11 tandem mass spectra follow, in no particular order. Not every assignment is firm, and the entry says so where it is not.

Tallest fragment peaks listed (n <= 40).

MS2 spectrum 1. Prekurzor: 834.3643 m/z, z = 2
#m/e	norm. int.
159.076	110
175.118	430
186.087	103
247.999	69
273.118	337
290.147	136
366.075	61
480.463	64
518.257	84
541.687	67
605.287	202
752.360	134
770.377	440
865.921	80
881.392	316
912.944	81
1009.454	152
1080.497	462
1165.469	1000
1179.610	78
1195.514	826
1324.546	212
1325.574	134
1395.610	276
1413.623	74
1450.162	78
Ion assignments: no assignments
Call: no confident match

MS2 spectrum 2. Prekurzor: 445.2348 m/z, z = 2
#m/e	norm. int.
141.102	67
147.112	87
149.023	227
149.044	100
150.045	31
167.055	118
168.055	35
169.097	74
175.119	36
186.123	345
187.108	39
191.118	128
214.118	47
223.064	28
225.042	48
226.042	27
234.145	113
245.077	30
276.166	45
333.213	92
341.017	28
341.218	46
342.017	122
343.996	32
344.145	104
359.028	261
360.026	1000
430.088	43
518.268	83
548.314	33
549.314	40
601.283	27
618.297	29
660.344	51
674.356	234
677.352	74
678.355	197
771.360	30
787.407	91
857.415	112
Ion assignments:
mz,ion
147.112,y1 +K
234.145,y2 +S
333.213,y3 +V
214.118,b2 +NV
186.123,a2
Call: NVEDVVSK
Est. probability: 40%

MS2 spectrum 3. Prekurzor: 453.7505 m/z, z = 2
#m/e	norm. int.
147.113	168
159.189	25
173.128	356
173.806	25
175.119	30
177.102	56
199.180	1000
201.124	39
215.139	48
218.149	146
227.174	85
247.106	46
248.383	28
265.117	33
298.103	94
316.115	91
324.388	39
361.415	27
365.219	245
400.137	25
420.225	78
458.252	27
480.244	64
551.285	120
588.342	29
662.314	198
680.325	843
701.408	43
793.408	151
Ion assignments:
mz,ion
147.113,y1 +K
218.149,y2 +A
365.219,y3 +F
480.244,y4 +D
551.285,y5 +A
680.325,y6 +E
793.408,y7 +I
227.174,b2 +LI
201.124,y2-17
662.314,y6-18
199.180,a2
298.103,EAD-18 internal
316.115,EAD internal
Call: LIEADFAK
Est. probability: 99%
Mods: none | Molecular formula: C42H67N9O13 | Calculated mass: 905.4858 Da | Error: +0.7 ppm | Matched intensity: 78% | Backbone bonds with an ion: 7 of 7

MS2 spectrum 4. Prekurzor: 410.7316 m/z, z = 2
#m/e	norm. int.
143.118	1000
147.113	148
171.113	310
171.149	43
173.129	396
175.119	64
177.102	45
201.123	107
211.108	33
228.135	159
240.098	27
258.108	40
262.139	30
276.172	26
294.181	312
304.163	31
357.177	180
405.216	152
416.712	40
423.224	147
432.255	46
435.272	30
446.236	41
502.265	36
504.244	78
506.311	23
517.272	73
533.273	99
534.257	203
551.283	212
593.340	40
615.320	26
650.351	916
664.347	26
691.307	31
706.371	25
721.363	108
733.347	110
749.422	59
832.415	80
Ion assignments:
mz,ion
147.113,y1 +K
294.181,y2 +F
423.224,y3 +E
551.283,y4 +Q
650.351,y5 +V
749.422,y6 +V
171.113,b2 +AV
276.172,y2-18
405.216,y3-18
533.273,y4-18
534.257,y4-17
143.118,a2
228.135,VQ internal
240.098,QE-18 internal
258.108,QE internal
357.177,VQE internal
504.244,VQEF internal
Call: AVVQEFK
Est. probability: 99%
Mods: none | Molecular formula: C38H61N9O11 | Calculated mass: 819.4491 Da | Error: -0.5 ppm | Matched intensity: 73% | Backbone bonds with an ion: 6 of 6

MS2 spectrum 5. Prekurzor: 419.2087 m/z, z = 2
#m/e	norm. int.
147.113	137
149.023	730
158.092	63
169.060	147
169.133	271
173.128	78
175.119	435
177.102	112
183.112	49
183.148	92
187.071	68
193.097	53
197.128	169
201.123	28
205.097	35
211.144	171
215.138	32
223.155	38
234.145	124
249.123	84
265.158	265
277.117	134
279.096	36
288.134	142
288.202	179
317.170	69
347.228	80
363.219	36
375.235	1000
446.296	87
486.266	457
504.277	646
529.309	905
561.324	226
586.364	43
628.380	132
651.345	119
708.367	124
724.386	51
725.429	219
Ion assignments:
mz,ion
175.119,y1 +R
288.202,y2 +I
375.235,y3 +S
504.277,y4 +E
651.345,y5 +F
708.367,y6 +G
187.071,b2 +EG
158.092,y1-17
486.266,y4-18
317.170,y5-18(2+)
169.060,b2-18
173.128,SI-28 internal
177.102,GF-28 internal
183.112,SI-18 internal
201.123,SI internal
205.097,GF internal
249.123,FE-28 internal
277.117,FE internal
Call: EGFESIR
Est. probability: 98%
Mods: none | Molecular formula: C36H56N10O13 | Calculated mass: 836.4028 Da | Error: +0.0 ppm | Matched intensity: 49% | Backbone bonds with an ion: 6 of 6

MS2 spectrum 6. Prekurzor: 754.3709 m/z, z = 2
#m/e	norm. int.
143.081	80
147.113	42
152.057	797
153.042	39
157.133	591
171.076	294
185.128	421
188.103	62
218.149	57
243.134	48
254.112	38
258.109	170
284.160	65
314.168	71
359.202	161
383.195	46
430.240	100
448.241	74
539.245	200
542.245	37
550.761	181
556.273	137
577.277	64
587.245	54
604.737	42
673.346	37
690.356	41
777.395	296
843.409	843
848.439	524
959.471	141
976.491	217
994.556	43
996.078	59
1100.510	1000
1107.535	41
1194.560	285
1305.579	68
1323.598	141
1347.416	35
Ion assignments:
mz,ion
147.113,y1 +K
218.149,y2 +A
448.241,y4 +TE
577.277,y5 +E
690.356,y6 +L
777.395,y7 +S
848.439,y8 +A
976.491,y9 +Q
1107.535,y10 +M
1194.560,y11 +S
1323.598,y12 +E
185.128,b2 +AL
314.168,b3 +E
673.346,y6-17
959.471,y9-17
1305.579,y12-18
383.195,b4-18
157.133,a2
243.134,LE internal
Call: ALESMQASLETEAK
Est. probability: 99%
Mods: none | Molecular formula: C62H106N16O25S | Calculated mass: 1506.7236 Da | Error: +2.4 ppm | Matched intensity: 42% | Backbone bonds with an ion: 11 of 13

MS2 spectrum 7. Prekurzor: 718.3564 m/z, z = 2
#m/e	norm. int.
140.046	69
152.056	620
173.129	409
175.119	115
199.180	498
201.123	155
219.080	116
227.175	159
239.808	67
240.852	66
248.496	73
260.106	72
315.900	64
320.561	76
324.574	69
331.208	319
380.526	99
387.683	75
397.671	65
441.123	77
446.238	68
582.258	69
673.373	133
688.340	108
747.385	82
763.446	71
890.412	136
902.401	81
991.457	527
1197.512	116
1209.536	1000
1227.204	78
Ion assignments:
mz,ion
175.119,y1 +R
331.208,y3 +GV
446.238,y4 +D
688.340,y6 +NQ
890.412,y8 +AM
991.457,y9 +T
1209.536,y11 +SM
227.175,b2 +II
199.180,a2
173.129,IS-28 internal
201.123,IS internal
219.080,SM internal
Call: IISMTAMNQDGVR
Est. probability: 99%
Mods: none | Molecular formula: C58H102N18O20S2 | Calculated mass: 1434.6959 Da | Error: +1.6 ppm | Matched intensity: 63% | Backbone bonds with an ion: 7 of 12

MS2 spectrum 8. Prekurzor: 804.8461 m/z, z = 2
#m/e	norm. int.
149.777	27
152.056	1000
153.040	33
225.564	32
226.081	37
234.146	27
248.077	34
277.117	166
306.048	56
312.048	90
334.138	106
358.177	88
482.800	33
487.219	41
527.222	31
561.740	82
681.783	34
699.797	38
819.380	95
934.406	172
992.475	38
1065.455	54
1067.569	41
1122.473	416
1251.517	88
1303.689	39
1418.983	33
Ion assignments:
mz,ion
819.380,y6
934.406,y7 +D
1065.455,y8 +M
1122.473,y9 +G
561.740,y9(2+)
1251.517,y10 +E
699.797,y11(2+) +F
358.177,b3 +(pyro)-QVF
487.219,b4 +E
334.138,FEG internal
Call: (pyro)-QVFEGMDEEEREK
Est. probability: 99%
Mods: cyclisation to pyroglutamate on the N-terminus | Molecular formula: C67H101N17O27S | Calculated mass: 1607.6774 Da | Error: +0.2 ppm | Matched intensity: 40% | Backbone bonds with an ion: 6 of 12

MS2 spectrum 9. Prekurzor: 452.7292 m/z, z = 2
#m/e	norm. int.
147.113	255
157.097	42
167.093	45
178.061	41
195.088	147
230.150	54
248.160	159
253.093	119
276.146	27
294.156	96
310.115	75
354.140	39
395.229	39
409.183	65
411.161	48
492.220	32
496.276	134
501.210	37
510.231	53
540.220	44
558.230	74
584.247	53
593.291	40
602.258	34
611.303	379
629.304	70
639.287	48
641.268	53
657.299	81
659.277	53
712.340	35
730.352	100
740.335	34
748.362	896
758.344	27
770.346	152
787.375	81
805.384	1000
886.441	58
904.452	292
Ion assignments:
mz,ion
147.113,y1 +K
248.160,y2 +T
395.229,y3 +F
253.093,b2 +DH
510.231,b4 +EK
657.299,b5 +F
758.344,b6 +T
230.150,y2-18
492.220,b4-18
639.287,b5-18
740.335,b6-18
354.140,a3
629.304,a5
730.352,a6
904.452,prec
Call: DHEKFTK
Est. probability: 65%

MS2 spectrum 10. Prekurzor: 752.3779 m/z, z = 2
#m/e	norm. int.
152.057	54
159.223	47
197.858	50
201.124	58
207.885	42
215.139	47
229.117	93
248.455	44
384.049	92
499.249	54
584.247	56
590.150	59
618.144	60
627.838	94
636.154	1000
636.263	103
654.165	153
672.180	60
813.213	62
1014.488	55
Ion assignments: no assignments
Call: none found

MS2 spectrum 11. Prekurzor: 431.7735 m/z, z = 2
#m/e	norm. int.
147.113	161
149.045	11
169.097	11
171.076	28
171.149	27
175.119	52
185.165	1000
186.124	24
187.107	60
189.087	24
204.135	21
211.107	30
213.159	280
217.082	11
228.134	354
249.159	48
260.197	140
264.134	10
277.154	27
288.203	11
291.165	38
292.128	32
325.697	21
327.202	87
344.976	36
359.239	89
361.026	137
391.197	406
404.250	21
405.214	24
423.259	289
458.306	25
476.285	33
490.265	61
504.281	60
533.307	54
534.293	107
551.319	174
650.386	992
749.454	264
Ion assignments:
mz,ion
147.113,y1 +K
260.197,y2 +I
423.259,y3 +Y
551.319,y4 +Q
650.386,y5 +V
325.697,y5(2+)
749.454,y6 +V
213.159,b2 +LV
533.307,y4-18
534.293,y4-17
185.165,a2
228.134,VQ internal
249.159,YI-28 internal
264.134,QY-28 internal
277.154,YI internal
292.128,QY internal
327.202,VVQ internal
391.197,VQY internal
405.214,QYI internal
490.265,VVQY internal
504.281,VQYI internal
Call: LVVQYIK
Est. probability: 98%
Mods: none | Molecular formula: C42H71N9O10 | Calculated mass: 861.5324 Da | Error: +0.1 ppm | Matched intensity: 87% | Backbone bonds with an ion: 6 of 6

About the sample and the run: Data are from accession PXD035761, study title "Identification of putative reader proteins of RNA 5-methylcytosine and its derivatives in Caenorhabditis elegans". Organism of origin: Caenorhabditis elegans. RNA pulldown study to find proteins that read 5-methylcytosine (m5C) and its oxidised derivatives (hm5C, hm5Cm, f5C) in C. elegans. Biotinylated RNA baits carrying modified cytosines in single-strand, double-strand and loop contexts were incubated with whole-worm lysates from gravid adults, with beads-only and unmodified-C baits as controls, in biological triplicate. Enzymatic digestion was performed using trypsin. The mass spectrometer used for acquisition was Q Exactive. Peaks come from MaxQuant's processed lists, in which most multiply charged fragments are given as 1+.